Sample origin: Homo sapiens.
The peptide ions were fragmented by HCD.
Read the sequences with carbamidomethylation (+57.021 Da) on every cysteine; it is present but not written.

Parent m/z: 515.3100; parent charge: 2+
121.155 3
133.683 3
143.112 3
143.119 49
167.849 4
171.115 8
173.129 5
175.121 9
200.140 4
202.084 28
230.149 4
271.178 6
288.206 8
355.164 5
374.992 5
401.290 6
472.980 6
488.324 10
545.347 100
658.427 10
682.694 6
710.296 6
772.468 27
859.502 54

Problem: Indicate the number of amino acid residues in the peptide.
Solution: 10 amino acid residues.

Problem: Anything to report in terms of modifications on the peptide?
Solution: None.

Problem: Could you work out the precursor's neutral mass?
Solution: 1028.605 Da, obtained as 2 × (m/z − 1.00728).

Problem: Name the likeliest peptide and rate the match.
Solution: GISNIGSIIR 99%

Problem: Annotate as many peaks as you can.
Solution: y1 at 175.12, y2 at 288.21, y3 at 401.29, y4 at 488.32, y5 at 545.35, y6 at 658.43, y7 at 772.47, y8 at 859.50, b2 at 171.12, y2-NH3 at 271.18, b4-NH3 at 355.16, a2 at 143.12, a3 at 230.15, internal SN at 202.08

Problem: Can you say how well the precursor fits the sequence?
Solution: Theoretical m/z = 515.3062, thus error = +7.4 ppm.